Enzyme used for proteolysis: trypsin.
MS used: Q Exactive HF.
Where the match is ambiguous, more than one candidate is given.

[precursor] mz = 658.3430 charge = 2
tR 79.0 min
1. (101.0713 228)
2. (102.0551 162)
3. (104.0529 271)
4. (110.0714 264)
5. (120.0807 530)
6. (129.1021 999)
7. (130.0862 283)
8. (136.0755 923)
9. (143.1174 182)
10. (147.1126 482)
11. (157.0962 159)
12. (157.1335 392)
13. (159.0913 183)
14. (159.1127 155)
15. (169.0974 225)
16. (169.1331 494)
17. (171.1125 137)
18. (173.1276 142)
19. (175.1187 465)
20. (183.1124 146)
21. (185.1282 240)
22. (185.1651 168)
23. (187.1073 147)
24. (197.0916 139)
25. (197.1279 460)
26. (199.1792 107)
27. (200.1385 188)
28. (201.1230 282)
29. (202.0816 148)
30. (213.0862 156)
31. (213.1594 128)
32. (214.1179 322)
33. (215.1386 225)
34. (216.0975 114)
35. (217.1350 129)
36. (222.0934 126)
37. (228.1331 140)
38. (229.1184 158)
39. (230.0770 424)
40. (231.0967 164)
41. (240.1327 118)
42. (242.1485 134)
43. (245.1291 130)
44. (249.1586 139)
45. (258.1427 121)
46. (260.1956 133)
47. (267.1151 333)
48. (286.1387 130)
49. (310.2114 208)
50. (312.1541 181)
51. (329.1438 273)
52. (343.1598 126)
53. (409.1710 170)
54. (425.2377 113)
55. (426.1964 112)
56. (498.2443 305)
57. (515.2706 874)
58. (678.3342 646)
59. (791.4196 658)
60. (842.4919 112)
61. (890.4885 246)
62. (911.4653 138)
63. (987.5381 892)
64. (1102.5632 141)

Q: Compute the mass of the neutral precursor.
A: Mass (neutral) 1314.671 Da, computed as (m/z − 1.00728) × 2.

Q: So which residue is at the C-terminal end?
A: R (arginine).

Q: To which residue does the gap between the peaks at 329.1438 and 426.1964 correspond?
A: It works out to 97.0526, which fits proline (P) (residue mass 97.0528).

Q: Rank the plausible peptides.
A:
  VNDPVLYPGWR	0.99

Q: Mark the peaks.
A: imm(Y) 136.0755 | imm(W) 159.0913 | y1 175.1187 | b2-NH3 197.0916 | b2 214.1179 | int(PVL) 310.2114 | int(DPV) 312.1541 | b3 329.1438 | b4-NH3 409.1710 | int(DPVL) 425.2377 | b4 426.1964 | y4-NH3 498.2443 | y4 515.2706 | y5 678.3342 | y6 791.4196 | y7 890.4885 | y8 987.5381 | y9 1102.5632